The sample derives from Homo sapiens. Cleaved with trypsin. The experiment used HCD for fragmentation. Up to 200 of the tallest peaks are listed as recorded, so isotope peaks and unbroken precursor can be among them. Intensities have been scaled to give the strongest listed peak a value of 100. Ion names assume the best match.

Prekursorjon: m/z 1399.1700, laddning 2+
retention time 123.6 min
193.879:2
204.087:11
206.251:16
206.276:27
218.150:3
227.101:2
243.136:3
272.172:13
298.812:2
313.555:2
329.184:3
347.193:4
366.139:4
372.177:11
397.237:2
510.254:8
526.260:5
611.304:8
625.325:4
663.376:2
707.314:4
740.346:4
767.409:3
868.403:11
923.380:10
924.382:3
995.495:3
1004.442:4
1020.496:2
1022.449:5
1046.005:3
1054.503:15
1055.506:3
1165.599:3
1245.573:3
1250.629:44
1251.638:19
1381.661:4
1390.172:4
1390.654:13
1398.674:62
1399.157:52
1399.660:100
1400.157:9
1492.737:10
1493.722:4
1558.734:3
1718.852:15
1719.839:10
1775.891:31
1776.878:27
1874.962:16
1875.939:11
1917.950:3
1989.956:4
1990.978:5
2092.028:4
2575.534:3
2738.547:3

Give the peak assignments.
* 218.150 = y_2
* 347.193 = y_3
* 510.254 = y_4
* 611.304 = y_5
* 740.346 = y_6
* 868.403 = y_7
* 1054.503 = y_9
* 1250.629 = y_11
* 1718.852 = y_15
* 1775.891 = y_16
* 1874.962 = y_17
* 1989.956 = y_18
* 995.495 = y_18++
* 1046.005 = y_19++
* 243.136 = b_2
* 372.177 = b_3
* 707.314 = b_6
* 923.380 = b_8
* 1022.449 = b_9
* 329.184 = y_3-H2O
* 1004.442 = b_9-H2O
* 1020.496 = b_19-H2O++
* 1390.172 = parent-H2O++
* 1390.654 = parent-NH3++
* 1399.157 = parent++
* 227.101 = PE internal
* 924.382 = b_8 isotope
* 1055.506 = y_9 isotope
* 1251.638 = y_11 isotope
* 1399.660 = parent++ isotope
* 1400.157 = parent++ 2nd isotope

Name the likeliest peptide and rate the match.
* LEEMGFTDVGPENKPVSVQETYEAK (very high)

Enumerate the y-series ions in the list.
y2, y3, y4, y5, y6, y7, y9, y11, y15, y16, y17, y18 and y19.

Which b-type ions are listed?
b2, b3, b6, b8 and b9.